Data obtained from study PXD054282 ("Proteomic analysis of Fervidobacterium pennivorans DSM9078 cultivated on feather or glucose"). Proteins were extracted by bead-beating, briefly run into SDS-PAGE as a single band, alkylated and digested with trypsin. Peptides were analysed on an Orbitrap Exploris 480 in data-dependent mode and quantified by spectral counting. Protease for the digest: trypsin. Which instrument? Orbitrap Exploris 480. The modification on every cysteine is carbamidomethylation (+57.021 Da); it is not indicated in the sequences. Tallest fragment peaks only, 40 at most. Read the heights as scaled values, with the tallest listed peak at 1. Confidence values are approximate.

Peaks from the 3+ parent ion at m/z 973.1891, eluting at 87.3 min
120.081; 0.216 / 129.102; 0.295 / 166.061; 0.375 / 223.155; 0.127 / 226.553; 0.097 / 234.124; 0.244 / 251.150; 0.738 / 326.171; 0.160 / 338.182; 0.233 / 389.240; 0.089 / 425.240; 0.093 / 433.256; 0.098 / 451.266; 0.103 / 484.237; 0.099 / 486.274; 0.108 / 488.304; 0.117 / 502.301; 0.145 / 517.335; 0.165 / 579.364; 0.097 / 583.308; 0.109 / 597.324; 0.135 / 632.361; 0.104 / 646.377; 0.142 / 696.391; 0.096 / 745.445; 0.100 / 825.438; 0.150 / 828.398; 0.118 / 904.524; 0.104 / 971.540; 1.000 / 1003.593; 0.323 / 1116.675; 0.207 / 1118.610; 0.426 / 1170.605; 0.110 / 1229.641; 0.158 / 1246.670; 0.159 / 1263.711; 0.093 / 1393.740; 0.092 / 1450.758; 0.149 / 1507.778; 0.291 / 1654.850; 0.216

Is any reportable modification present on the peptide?
Yes, list oxidation on M11.

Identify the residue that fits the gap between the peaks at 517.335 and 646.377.
The peaks are 129.042 apart, matching glutamate (E) with residue mass 129.043.

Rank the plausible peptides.
IHSLKPDLVIM(+15.99)FGGFQFPEVEKLEK, 0.99

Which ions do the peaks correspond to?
{"120.08": "imm F", "129.10": "y1-H2O+", "223.16": "a2+", "251.15": "b2+", "326.17": "PDL internal", "338.18": "b3+", "389.24": "y3+", "425.24": "PDLV internal", "433.26": "b4-H2O+", "451.27": "b4+", "486.27": "y8++", "502.30": "b9++", "517.34": "y4+", "579.36": "b5+", "583.31": "PEVEK internal", "632.36": "b11++", "646.38": "y5+", "696.39": "PEVEKL internal", "745.45": "y6+", "904.52": "b8+", "971.54": "y8+", "1003.59": "b9+", "1116.68": "b10+", "1118.61": "y9+", "1229.64": "y10-NH3+", "1246.67": "y10+", "1263.71": "b11+", "1393.74": "y11+", "1450.76": "y12+", "1507.78": "y13+", "1654.85": "y14+"}